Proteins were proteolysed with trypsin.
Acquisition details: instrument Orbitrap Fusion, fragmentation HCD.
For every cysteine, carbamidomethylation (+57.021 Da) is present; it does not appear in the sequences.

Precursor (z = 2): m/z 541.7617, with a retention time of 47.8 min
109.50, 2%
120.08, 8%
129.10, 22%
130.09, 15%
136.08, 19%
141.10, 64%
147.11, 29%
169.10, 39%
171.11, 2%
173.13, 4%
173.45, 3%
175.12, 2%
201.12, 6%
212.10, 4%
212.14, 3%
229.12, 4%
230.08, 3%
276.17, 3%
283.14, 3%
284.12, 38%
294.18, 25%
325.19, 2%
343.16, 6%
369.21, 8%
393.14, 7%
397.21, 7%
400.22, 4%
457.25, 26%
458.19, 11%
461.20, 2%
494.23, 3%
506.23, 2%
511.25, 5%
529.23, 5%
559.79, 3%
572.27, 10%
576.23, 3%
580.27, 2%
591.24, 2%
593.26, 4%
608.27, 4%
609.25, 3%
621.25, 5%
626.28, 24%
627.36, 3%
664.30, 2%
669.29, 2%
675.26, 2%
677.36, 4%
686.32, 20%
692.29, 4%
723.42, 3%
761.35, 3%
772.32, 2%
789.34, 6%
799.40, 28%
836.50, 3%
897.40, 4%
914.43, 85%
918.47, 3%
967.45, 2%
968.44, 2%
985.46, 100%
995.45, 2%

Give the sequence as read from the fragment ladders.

For precursor m/z 541.7617 and charge 2+: neutral mass 1081.509 Da.

y-ion ladder, read starting at the C-terminus, from H2O plus a proton (19.018):
y1 147.11: +128.09 = K
y2 294.18: +147.07 = F
y3 457.25: +163.07 = Y
y4 572.27: +115.02 = D
y5 686.32: +114.05 = N
y6 799.40: +113.08 = L/I
y7 914.43: +115.03 = D
y8 985.46: +71.03 = A
Whole peptide (MH+) minus the last y ion: 97.06 = P

b fragments, read from the N-terminus, starting with one proton (1.007):
b2 169.10: +168.09 = a gap that could be A + P
b3 284.12: +115.02 = D
b4 397.21: +113.09 = L/I
b5 511.25: +114.04 = N
b6 626.28: +115.03 = D
b7 789.34: +163.06 = Y
From the end of the b ladder to the whole peptide (MH+, less water): 275.17 = a gap that could be F + K

So the match is PADLNDYFK, and its mass works out to 1081.508 Da. The masses do not tell L from I, so that choice is not read from the ladders.

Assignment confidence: 99%
Peak labels:
y1 147.11
y2 294.18
y3 457.25
y4 572.27
y5 686.32
y6 799.40
y7 914.43
y8 985.46
b2 169.10
b3 284.12
b4 397.21
b5 511.25
b6 626.28
b7 789.34
y1-18 129.10
y1-17 130.09
y2-18 276.17
y5-17 669.29
y7-17 897.40
y8-18 967.45
y8-17 968.44
b5-17 494.23
b6-18 608.27
b6-17 609.25
b7-17 772.32
a2 141.10
a4 369.21
a7 761.35
int DL-28 201.12
int DL 229.12
int ND 230.08
int DLN 343.16
int NDY 393.14
int DLND 458.19
int LNDY 506.23
immonium F 120.08
immonium Y 136.08